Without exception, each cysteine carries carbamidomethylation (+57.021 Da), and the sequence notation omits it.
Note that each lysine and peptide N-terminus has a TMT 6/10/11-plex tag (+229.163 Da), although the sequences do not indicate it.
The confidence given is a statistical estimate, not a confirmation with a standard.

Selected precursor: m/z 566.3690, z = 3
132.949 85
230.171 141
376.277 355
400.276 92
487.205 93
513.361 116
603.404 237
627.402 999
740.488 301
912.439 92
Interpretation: GILNILQLNLK (prob. 0.90)
Modified residues: only the fixed ones
Calculated monoisotopic mass: 1696.1017 Da
Matched intensity: 89%
Neutral mass: 1696.085 Da
Peak annotations: whole tag 230.171, y1 376.277, b2 400.276, b3 513.361, y3 603.404, b4 627.402, b5 740.488

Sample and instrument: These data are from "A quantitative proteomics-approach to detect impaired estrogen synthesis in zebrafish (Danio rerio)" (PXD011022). Species sampled: Danio rerio. The sample: material: testis; time: 21 days exposure. Digested with trypsin. Mass spectrometer used: Q Exactive.